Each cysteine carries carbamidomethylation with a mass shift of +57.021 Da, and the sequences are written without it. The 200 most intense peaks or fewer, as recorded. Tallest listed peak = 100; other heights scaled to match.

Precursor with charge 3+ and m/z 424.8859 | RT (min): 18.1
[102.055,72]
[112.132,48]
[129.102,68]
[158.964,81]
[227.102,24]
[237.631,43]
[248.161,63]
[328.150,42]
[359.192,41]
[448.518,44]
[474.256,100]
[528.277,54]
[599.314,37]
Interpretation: KQEAAAAEPETK (90%)
Modifications: none
Molecular formula: C53H89N15O21
Precursor error: +0.1 ppm
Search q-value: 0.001
Residues whose order the peaks leave open: K1-A5, A7-E8, P9-E10, T11-K12
Interpreted peaks:
102.055 imm(E)
129.102 y1-H2O
227.102 EP internal
237.631 y4++
248.161 y2
328.150 PET internal
359.192 y3-H2O
474.256 y4
528.277 b5
599.314 b6

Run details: Taxon: Synechococcus elongatus PCC 7942 = FACHB-805. Sample conditions: strain: PCC 7942; material: isolated thylakoid membranes; genotype: wild type; medium: BG11; treatment: growth light (40 µmol photons m-2 s-1); time: 14 days. The protease here was trypsin. The instrument in this experiment was Q Exactive.